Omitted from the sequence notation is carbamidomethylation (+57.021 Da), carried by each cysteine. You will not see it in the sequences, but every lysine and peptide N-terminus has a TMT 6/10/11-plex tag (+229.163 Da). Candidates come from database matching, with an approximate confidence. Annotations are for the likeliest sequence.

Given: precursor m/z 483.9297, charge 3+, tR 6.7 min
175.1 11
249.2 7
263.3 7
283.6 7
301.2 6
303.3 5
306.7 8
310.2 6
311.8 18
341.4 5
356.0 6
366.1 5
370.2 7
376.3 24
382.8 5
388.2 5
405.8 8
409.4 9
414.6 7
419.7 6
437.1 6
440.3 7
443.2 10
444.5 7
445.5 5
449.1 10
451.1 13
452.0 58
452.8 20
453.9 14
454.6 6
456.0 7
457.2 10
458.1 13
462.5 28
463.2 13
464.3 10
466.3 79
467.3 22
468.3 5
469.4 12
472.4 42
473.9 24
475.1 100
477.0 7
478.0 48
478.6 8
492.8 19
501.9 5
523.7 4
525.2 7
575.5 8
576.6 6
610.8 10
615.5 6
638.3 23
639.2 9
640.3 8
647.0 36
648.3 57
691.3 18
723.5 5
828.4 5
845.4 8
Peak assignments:
175.1 → y1
466.3 → y4
311.8 → y5 2+
376.3 → y6 2+
419.7 → y7 2+
575.5 → y10 2+
301.2 → b1
388.2 → b2
525.2 → b3
306.7 → b4 2+
828.4 → b6
492.8 → b7 2+
638.3 → b10 2+
405.8 → b6-H2O 2+
478.0 → precursor-H2O 3+
467.3 → y4 isotope
Sequence: ASHSSERPPPR [secure, 99%]
Elemental formula: C58[13C]4H101N20[15N]O19; Calculated monoisotopic mass: 1448.7687 Da; Error: -1.0 ppm; Matched intensity: 30%; Backbone bonds with an ion: 8 of 10; Protein: Protein transport protein Sec16A (SEC16A, O15027); Location: 1225-1235; Species: Homo sapiens; Observed mass: 1448.767 Da; Order not fixed by the main ion series: none

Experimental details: The sample originates from Homo sapiens. Experimental condition: fraction: 5. Digestion: trypsin. Mass spectrometer Orbitrap Fusion Lumos, fragmentation CID. The fragment scans are low resolution (about ±0.5 m/z).